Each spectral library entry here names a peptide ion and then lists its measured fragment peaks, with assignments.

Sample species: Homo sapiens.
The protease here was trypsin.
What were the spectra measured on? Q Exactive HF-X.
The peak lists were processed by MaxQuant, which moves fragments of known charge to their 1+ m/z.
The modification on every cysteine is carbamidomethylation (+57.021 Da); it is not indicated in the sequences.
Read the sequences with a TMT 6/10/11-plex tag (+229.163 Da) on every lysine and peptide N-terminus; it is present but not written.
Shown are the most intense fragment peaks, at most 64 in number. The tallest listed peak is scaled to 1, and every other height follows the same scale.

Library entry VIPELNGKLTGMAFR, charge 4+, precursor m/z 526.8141
104.053 <0.03> imm(M)
110.072 <0.05>
113.071 <0.02>
120.081 <0.09> imm(F)
136.076 <0.02>
158.093 <0.05> y1-17
172.072 <0.02> internal NG
175.119 <0.13> y1
189.070 <0.03> internal GM
190.098 <0.03>
191.118 <0.03> internal AF-28
199.108 <0.04> internal PE-28
219.114 <0.02> internal AF
227.103 <0.06> internal PE
230.171 <0.42> tag ion
260.107 <0.03> internal GMA
290.117 <0.02> internal TGM
301.245 <0.13> a1
305.162 <0.07> y2-17
313.245 <0.03>
322.188 <0.03> y2
328.256 <0.02>
329.240 <0.49> b1
330.271 <0.02>
365.239 <0.02>
376.199 <0.03> y3-17
376.277 <0.03>
393.226 <0.06> y3
414.329 <0.07> a2
415.288 <0.06> internal GK
442.324 <1.00> b2
501.336 <0.02>
512.304 <0.05>
515.340 <0.03>
524.266 <0.03> y4
529.331 <0.11> internal NGK
539.377 <0.07> b3
581.288 <0.22> y5
625.389 <0.02>
628.423 <0.03>
640.425 <0.13> a4
642.415 <0.04> internal LNGK
668.420 <0.54> b4
682.336 <0.16> y6
781.505 <0.04> b5
795.420 <0.07> y7
1052.572 <0.02>
1055.585 <0.03>
1150.599 <0.02>
1152.679 <0.04> y8
1167.622 <0.10>
1209.700 <0.27> y9
1264.809 <0.02>
1289.704 <0.03>
1292.805 <0.05> b8-17
1306.723 <0.08> y10-17
1309.830 <0.05> b8
1323.744 <0.37> y10
1334.713 <0.05>
1419.803 <0.04> y11-17
1436.830 <0.10> y11
1530.834 <0.02>
1548.856 <0.03> y12-17
2034.164 <0.07>
How sure: 99%

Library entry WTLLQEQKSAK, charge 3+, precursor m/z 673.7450
101.071 <0.03> imm(Q)
110.072 <0.24>
120.081 <0.08>
136.076 <0.09>
155.126 <0.03>
173.150 <0.09>
175.119 <0.16>
175.157 <0.03>
176.160 <0.05>
186.154 <0.06>
188.160 <0.06>
226.119 <0.04>
230.171 <1.00> tag ion
246.157 <0.05>
248.182 <0.08>
253.094 <0.04>
301.245 <0.04>
313.247 <0.04>
329.240 <0.08>
359.214 <0.06>
361.200 <0.09>
376.277 <0.23> y1
388.256 <0.06> a1
416.251 <0.12> b1
433.298 <0.08>
447.314 <0.06> y2
472.298 <0.04>
472.810 <0.05>
475.345 <0.07>
517.299 <0.10> b2
534.347 <0.11> y3
549.326 <0.05>
585.383 <0.05>
630.383 <0.11> b3
645.463 <0.07>
662.409 <0.05>
704.387 <0.06>
734.445 <0.05> b8-18(2+)
743.469 <0.08> b4
775.425 <0.12>
849.472 <0.05>
872.527 <0.04>
888.514 <0.07>
891.605 <0.05> y4
945.617 <0.06>
986.532 <0.06>
1000.567 <0.04> b6
1148.706 <0.06> y6
1161.738 <0.05>
1190.672 <0.04>
1276.771 <0.08> y7
1316.855 <0.09>
1389.853 <0.09> y8
1449.868 <0.05>
1503.941 <0.05>
1527.991 <0.04>
1604.989 <0.10>
1661.969 <0.04>
1705.985 <0.07>
1711.995 <0.03>
1791.072 <0.05>
1845.092 <0.05>
1862.110 <0.17>
1865.118 <0.46>
How sure: 99%

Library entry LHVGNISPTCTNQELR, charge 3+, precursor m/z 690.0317
102.055 <0.03> imm(E)
110.072 <0.13> imm(H)
112.087 <0.03> imm(R-17)
133.043 <0.04> imm(C(cam))
136.076 <0.08>
157.098 <0.04> internal VG
158.093 <0.03> y1-17
171.113 <0.06> internal PT-28
172.072 <0.03> internal GN
173.150 <0.03>
175.120 <0.20> y1
181.098 <0.03> internal PT-18
183.113 <0.04> internal IS-18
199.108 <0.04> internal PT
200.140 <0.03>
201.124 <0.04> internal IS
209.140 <0.02> internal HV-28
226.664 <0.10>
230.171 <0.26> tag ion
237.135 <0.03> internal HV
240.661 <0.13> b2(2+)
248.182 <0.05>
255.147 <0.09>
271.141 <0.04> internal VGN
272.172 <0.03>
288.204 <0.16> y2
301.130 <0.04>
315.260 <0.07> a1
341.129 <0.03>
343.255 <0.22> b1
376.277 <0.06>
417.247 <0.03> y3
452.320 <0.08> a2
466.781 <0.04> b7-18(2+)
467.282 <0.05> b7-18(2+)+i
480.315 <0.67> b2
545.307 <0.03> y4
551.389 <0.06> a3
579.384 <0.24> b3
636.405 <0.40> b4
642.322 <0.03> y5-17
653.433 <0.04>
659.349 <0.07> y5
672.386 <0.06>
705.427 <0.16>
722.454 <0.29> a5
732.438 <0.03> b5-18
750.449 <1.00> b5
760.398 <0.11> y6
818.509 <0.10>
835.538 <0.21> a6
863.533 <0.11> b6
920.429 <0.07> y7
921.431 <0.09>
932.554 <0.03> b7-18
934.541 <0.03>
951.569 <0.04>
1021.477 <0.17> y8
1031.570 <0.03>
1074.502 <0.03>
1101.514 <0.08>
1118.530 <0.52> y9
1205.562 <0.15> y10
1911.967 <0.03>
How sure: 99%

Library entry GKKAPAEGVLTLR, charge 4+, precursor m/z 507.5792
101.071 <0.06>
102.055 <0.04> imm(E)
110.072 <0.04>
112.087 <0.03> imm(R-17)
116.071 <0.03>
120.081 <0.04>
158.093 <0.06> y1-17
173.129 <0.36>
175.120 <0.28> y1
187.145 <0.03>
198.088 <0.04>
201.124 <0.10>
215.140 <0.04>
216.099 <0.03>
230.171 <0.18> tag ion
243.135 <0.03>
248.182 <0.04>
271.177 <0.03> y2-17
288.204 <0.02> y2
345.189 <0.05>
376.277 <0.04>
389.252 <0.06> y3
458.314 <0.04>
460.216 <0.07>
502.336 <0.06> y4
573.301 <0.05>
658.427 <0.08> y6
685.447 <0.03> b7(2+)
688.328 <0.08>
787.469 <0.03> y7
801.413 <0.04>
887.626 <0.04>
889.633 <0.03>
930.455 <0.03>
955.560 <0.09> y9
1044.753 <0.12> a4
1072.747 <0.08> b4
1083.709 <0.03>
1212.757 <0.05>
1212.842 <0.10> a6
1240.838 <0.08> b6
1271.782 <0.04>
1341.885 <0.08> a7
1369.883 <0.11> b7
1426.903 <0.38> b8
1497.976 <0.23> a9
1520.936 <0.07>
1525.972 <0.26> b9
1639.056 <0.09> b10
1641.011 <0.04>
1713.047 <0.19>
1717.072 <0.08>
1719.066 <0.10>
1722.094 <0.06> b11-18
1798.137 <0.05>
1852.157 <0.03>
1854.164 <0.04>
1870.175 <1.00>
1900.172 <0.03>
1983.274 <0.03>
2009.294 <0.04>
2027.300 <0.84> precursor
2224.268 <0.03>
2377.386 <0.09>
How sure: 99%

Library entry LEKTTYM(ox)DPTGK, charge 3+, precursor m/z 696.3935
110.072 <0.04>
155.126 <0.03>
156.124 <0.03>
173.150 <0.06>
175.119 <0.04>
175.157 <0.03>
176.160 <0.04>
186.154 <0.04>
188.160 <0.03>
214.114 <0.05>
229.167 <0.03>
230.171 <0.71> tag ion
248.181 <0.03>
313.246 <0.02>
315.260 <0.10> a1
343.255 <0.12> b1
376.277 <0.12> y1
433.298 <0.08> y2
457.298 <0.07>
463.309 <0.10>
472.297 <0.03> b2
534.346 <0.03> y3
544.330 <0.06>
576.394 <0.04>
586.366 <0.05>
597.860 <0.04> b6(2+)
600.363 <0.08>
631.400 <0.37> y4
649.898 <0.03>
667.926 <0.02>
677.442 <0.04>
757.442 <0.03>
791.485 <0.09>
816.990 <0.05>
829.467 <0.02> y6-64
866.507 <0.03>
890.554 <0.05>
959.068 <0.04>
1003.658 <0.04> a5
1031.657 <0.10> b5
1166.722 <0.22>
1237.660 <0.06>
1270.792 <0.03>
1271.887 <0.03>
1388.814 <0.02>
1392.774 <0.27> b8-64
1412.828 <0.07>
1457.780 <0.04>
1484.880 <0.02>
1545.941 <0.14>
1747.018 <0.12>
1775.010 <0.03>
1859.099 <0.07>
1866.048 <0.08>
1868.056 <0.15>
1914.120 <0.08>
1930.273 <0.06>
1931.137 <0.30>
1933.144 <0.36>
1933.284 <0.04>
2024.177 <0.30>
2071.241 <0.13>
2087.396 <0.20>
2088.264 <1.00>
How sure: 99%